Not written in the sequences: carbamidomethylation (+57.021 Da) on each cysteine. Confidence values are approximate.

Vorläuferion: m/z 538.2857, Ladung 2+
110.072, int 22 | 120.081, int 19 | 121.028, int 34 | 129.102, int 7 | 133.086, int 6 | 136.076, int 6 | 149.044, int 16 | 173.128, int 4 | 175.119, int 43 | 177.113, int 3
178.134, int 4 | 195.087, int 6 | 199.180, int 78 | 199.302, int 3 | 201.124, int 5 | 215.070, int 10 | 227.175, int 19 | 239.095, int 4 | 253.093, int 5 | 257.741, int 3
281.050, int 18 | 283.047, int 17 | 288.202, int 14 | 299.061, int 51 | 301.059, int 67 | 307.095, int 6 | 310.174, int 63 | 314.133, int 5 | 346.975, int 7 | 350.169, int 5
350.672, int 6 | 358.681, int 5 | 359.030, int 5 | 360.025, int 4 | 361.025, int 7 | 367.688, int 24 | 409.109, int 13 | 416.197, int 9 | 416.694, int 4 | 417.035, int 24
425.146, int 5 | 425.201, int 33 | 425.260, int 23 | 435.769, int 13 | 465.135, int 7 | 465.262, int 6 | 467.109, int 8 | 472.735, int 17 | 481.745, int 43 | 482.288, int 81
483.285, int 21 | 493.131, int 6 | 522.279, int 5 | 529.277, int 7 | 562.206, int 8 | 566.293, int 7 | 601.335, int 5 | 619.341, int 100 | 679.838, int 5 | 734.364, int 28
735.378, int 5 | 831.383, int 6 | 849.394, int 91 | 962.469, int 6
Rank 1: LLDDHGHIR (99%)
Mods: none; Calculated monoisotopic mass: 1074.5570 Da; Intensity explained: 62%; Bonds covered: 8 of 8; Protein match: G protein-coupled receptor kinase 6 (GRK6, P43250); Taxon: Homo sapiens; Order taken from the database: none
Peaks accounted for: y1 = 175.119, y2 = 288.202, y3 = 425.260, y4 = 482.288, y5 = 619.341, y5^2+ = 310.174, y6 = 734.364, y6^2+ = 367.688, y7 = 849.394, y7^2+ = 425.201, y8 = 962.469, y8^2+ = 481.745, b2 = 227.175, y4-17 = 465.262, y6-18^2+ = 358.681, y7-18 = 831.383, y7-18^2+ = 416.197, y7-17^2+ = 416.694, y8-18^2+ = 472.735, a2 = 199.180, parent-18^2+ = 529.277, HG internal = 195.087, DH internal = 253.093, imm(H) = 110.072

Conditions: The specimen is from Homo sapiens. The technique used to fragment the peptides was HCD.